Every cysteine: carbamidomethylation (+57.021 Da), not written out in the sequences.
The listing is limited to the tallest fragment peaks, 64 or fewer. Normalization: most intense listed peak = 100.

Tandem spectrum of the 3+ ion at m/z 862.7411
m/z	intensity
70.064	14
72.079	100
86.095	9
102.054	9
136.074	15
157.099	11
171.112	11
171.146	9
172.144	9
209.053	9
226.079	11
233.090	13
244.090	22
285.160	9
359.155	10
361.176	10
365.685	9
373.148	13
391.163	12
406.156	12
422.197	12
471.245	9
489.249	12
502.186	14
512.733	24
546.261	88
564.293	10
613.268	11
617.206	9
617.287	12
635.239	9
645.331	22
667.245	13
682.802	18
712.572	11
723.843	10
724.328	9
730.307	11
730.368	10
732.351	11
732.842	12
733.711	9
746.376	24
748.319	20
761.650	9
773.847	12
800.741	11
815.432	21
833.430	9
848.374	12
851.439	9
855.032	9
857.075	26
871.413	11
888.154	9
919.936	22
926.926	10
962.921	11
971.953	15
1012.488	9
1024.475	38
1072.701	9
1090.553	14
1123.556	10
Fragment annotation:
- 489.249: y4
- 546.261: y5
- 645.331: y6
- 746.376: y7
- 1024.475: y9
- 512.733: y9^2
- 1123.556: y10
- 871.413: y15^2
- 919.936: y16^2
- 244.090: b2
- 391.163: b3
- 635.239: b5
- 748.319: b6
- 682.802: b11^2
- 732.351: b12^2
- 422.197: y8-H2O^2
- 226.079: b2-H2O
- 373.148: b3-H2O
- 502.186: b4-H2O
- 730.307: b6-H2O
- 962.921: b16-NH3^2
- 102.054: a1
- 857.075: parent-NH3^3
- 70.064: imm P
- 72.079: imm V
- 86.095: imm L/I
- 136.074: imm Y
Candidate: ENFEDLPEKFDVVYDTVGQADR, secure
Error: +3.6 ppm; Backbone bonds with an ion: 12 of 21; From protein: Quinone oxidoreductase-like protein (L484_020497, W9S0M4); Protein positions: 220-241; Residues the ladder does not order: E1-N2, E4-D5, E8-D11, Y14-D15, Q19-R22

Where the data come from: This sample is of Morus alba origin. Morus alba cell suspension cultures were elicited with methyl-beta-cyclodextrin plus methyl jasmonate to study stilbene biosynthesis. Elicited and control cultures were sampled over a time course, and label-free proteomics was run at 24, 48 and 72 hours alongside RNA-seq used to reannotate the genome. Proteins were proteolysed with trypsin. Acquisition details: instrument 6550 iFunnel Q-TOF LC/MS, fragmentation CID.